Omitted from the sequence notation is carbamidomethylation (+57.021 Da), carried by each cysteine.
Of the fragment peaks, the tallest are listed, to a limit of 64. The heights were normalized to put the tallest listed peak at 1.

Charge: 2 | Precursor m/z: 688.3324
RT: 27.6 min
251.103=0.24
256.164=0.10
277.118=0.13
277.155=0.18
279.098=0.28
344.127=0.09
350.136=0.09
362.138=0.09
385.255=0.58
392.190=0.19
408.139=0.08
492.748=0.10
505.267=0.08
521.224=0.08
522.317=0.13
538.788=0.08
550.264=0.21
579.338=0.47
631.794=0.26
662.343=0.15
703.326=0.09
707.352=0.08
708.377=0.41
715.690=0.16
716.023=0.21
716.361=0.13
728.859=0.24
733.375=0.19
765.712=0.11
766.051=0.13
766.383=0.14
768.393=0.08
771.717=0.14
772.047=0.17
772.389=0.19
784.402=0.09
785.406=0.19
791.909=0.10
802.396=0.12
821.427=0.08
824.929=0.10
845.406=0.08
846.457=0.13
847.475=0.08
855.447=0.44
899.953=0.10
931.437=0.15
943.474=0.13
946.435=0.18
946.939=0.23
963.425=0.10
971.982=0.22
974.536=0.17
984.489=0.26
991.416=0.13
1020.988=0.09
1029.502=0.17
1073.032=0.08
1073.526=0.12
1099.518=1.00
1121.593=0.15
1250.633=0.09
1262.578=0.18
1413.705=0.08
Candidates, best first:
  LYDEFEGHPLR (confidence 99%)
Theoretical neutral mass: 1374.6568 Da
Backbone bonds with an ion: 8 of 10
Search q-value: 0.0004
Taxon: Myxococcus xanthus
Observed mass: 1374.650 Da
Specificity: one end was not made by the enzyme
Fragment assignments:
b2	277.155
y3	385.255
internal YDE	408.139
y8^2	492.748
b4	521.224
y4	522.317
y9^2	550.264
y5	579.338
y10^2	631.794
y6	708.377
y7	855.447
a8	963.425
y8	984.489
b8	991.416
y9	1099.518
y10	1262.578

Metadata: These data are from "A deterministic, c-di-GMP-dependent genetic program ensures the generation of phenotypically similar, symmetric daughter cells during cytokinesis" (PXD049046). Material from Myxococcus xanthus was analysed. The study asks how the diguanylate cyclase DmxA is recruited to the cell division site in Myxococcus xanthus and how its cytokinesis-timed c-di-GMP burst yields phenotypically similar daughter cells. Proximity labelling with miniTurbo-tagged baits (DmxA, FtsK) versus an sfGFP-miniTurbo control was used in cephalexin-treated cells to find divisome partners. Experimental condition: material: cells; treatment: biotin 100 µM and cephalexin 35 µg/ml; time: 4 h; medium: 1% CTT liquid medium; extract: streptavidin enrichment of biotinylated proteins, on-bead tryptic digest. Protease for the digest: trypsin. Precursors were fragmented using HCD; instrument: Orbitrap Exploris 480.